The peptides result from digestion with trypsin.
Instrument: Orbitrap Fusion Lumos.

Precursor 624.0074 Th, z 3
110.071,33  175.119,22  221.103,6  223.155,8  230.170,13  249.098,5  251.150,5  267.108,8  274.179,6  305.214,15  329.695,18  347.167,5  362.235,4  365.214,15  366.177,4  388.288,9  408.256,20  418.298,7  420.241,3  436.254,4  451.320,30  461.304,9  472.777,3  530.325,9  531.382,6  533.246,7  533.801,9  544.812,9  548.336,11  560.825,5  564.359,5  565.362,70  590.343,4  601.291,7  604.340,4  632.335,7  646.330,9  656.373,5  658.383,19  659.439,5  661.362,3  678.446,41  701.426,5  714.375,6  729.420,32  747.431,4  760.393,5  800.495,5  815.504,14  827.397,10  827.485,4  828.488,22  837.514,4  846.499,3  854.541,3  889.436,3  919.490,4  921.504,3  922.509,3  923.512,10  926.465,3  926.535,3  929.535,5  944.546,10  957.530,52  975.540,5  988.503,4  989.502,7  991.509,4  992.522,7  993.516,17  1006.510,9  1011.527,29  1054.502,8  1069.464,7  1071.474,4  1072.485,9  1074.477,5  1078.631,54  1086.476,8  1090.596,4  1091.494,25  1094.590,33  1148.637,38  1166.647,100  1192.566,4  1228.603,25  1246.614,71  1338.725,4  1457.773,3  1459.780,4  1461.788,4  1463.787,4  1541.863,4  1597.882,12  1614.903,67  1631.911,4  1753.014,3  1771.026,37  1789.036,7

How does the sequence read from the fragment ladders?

The precursor sits at m/z 624.0074 with charge 3+, so the neutral mass is 1869.000 Da.

y series read C-terminus first; origin at water plus a proton (19.018):
y1 451.320: +432.302 = K(+304.21)
y2 565.362: +114.042 = N
y3 678.446: +113.084 = L/I
y4 815.504: +137.058 = H
y5 944.546: +129.042 = E
Remainder from the last y ion to MH+: 925.46 = an unassigned stretch

The b-ion series, read from the N-terminus, with a start of 1.007 (one proton):
b1 362.235: +361.228 = G with the terminal +304.21
b2 461.304: +99.069 = V
b? 827.397: +366.093 = an unassigned stretch
b? 926.465: +99.068 = V
b? 1192.566: +266.101 = a gap (could be E + H, in either order)
Last b -> MH+ - H2O (whole peptide): 659.43 = an unassigned stretch

Partial sequence: (tmtpro)-GV[366.093 Da]VEHLNK(tmtpro). L stands for leucine or isoleucine, which have the same mass.

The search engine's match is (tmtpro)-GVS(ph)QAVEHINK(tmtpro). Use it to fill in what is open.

366.093 = S(ph)QA (calculated 366.094)
Its calculated mass is 1869.001 Da, and the precursor gives 1869.000.

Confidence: firm, 99%
Explained peaks: y2 at 565.362 | b7-H3PO4 at 957.530 | y3 at 678.446 | immonium H at 110.071 | b8-H3PO4 at 1094.590 | b5-H3PO4 at 729.420 | y1 at 451.320 | b6-H3PO4 at 828.488 | y4^2 at 408.256 | b4-H3PO4 at 658.383 | intact tag at 305.214 | y4 at 815.504 | y2-NH3 at 548.336 | b5 at 827.397 | y5 at 944.546 | b2 at 461.304 | b3-H3PO4 at 530.325 | y9-H3PO4^2 at 656.373 | b9-H3PO4^2 at 604.340 | b8 at 1192.566 | b1 at 362.235 | int(VEH) at 366.177 | b6 at 926.465 | y5^2 at 472.777 | b10-H3PO4^2 at 661.362 | y5-H2O at 926.535